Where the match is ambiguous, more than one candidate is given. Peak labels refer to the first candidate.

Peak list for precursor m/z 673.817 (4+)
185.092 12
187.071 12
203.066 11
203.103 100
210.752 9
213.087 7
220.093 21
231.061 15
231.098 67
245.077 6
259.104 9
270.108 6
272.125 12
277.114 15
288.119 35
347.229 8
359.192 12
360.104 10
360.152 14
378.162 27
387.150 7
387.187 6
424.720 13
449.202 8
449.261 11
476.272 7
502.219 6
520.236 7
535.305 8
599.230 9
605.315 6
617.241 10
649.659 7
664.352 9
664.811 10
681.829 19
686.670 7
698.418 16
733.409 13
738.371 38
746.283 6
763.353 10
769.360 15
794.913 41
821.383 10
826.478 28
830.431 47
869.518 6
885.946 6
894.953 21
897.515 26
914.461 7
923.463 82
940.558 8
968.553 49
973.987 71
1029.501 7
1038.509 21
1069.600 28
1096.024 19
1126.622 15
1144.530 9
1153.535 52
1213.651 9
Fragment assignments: y3+ +TVK at 347.23, y4+ +E at 476.27, y5+ +E at 605.32, y6+ +K at 733.41, y7++ +D at 424.72, y11++ at 681.83, y12++ +I at 738.37, y13++ +L at 794.91, y14++ +A at 830.43, y15++ +E at 894.95, y16++ +G at 923.46, y17++ +T at 973.99, y17+++ at 649.66, y18++ +E at 1038.51, y19++ +D at 1096.02, y20++ +D at 1153.54, y20+++ at 769.36, y22+++ +GV at 821.38, b2+ +TE at 231.10, b3+ +G at 288.12, b4+ +V at 387.19, b5+ +D at 502.22, b6+ +D at 617.24, b7+ +E at 746.28, y15-H2O++ at 885.95, y16-H2O++ at 914.46, y18-H2O++ at 1029.50, y20-H2O++ at 1144.53, b2-H2O+ at 213.09, b3-H2O+ at 270.11, b6-H2O+ at 599.23, a2+ at 203.10, a4+ at 359.19, int EG at 187.07, int DD-CO at 203.07, int DD at 231.06, int DE at 245.08, int GVD at 272.13, int DDE at 360.10, int GVDD at 387.15
Sequences that fit:
1) TEGVDDETGEALIQRDDDKEETVK - 0.99
Formula: C109H178N30O49
Share of listed intensity explained: 70%
Backbone bonds with an ion: 17 of 23
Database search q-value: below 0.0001
Taxon: Cupriavidus necator
Observed mass: 2691.239 Da

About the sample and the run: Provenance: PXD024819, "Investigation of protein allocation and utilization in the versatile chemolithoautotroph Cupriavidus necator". The sample analysed here came from Cupriavidus necator H16. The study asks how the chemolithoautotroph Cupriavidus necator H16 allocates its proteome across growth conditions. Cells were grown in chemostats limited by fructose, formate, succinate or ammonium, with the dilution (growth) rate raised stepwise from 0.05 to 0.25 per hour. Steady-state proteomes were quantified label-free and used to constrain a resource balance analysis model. Conditions of this sample: strain: H16 (DSM 428); genome: GCA_000009285.2; material: whole cells; setting: chemostat steady state; medium: minimal medium, ammonium limitation (fructose carbon source); dilution rate: 0.25 per hour. Protease: trypsin. The mass spectrometer used was Q Exactive HF, with HCD as the fragmentation method.